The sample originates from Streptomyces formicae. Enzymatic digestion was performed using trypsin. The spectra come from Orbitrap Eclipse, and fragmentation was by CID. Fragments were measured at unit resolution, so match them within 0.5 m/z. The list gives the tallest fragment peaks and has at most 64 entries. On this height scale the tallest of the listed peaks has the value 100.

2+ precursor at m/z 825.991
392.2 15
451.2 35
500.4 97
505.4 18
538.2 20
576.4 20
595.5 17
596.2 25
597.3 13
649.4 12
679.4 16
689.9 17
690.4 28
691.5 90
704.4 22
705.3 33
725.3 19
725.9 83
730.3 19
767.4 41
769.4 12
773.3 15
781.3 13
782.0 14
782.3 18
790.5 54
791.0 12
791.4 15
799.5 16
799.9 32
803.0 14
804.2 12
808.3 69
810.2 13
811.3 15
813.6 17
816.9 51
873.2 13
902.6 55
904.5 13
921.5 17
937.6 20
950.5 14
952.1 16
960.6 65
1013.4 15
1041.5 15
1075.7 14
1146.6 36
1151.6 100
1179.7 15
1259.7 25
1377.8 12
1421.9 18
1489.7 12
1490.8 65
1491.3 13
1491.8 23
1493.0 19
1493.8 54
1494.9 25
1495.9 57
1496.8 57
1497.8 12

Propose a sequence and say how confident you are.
{"[TMTpro]-SIADVFVDLLVR": "confident"}

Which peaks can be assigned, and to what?
| m/z | ion |
|---|---|
| 392.2 | b1 |
| 500.4 | y4 |
| 505.4 | b2 |
| 538.2 | y9++ |
| 576.4 | b3 |
| 691.5 | b4 |
| 790.5 | b5 |
| 816.9 | prec-H2O++ |
| 937.6 | b6 |
| 960.6 | y8 |
| 1075.7 | y9 |
| 1146.6 | y10 |
| 1151.6 | b8 |
| 1259.7 | y11 |
| 1377.8 | b10 |

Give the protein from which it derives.
NACHT domain-containing protein (KY5_1573, A0A291Q4E5), residues 71 to 82.

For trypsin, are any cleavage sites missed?
No, none.

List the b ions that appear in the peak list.
b1, b2, b3, b4, b5, b6, b8 and b10.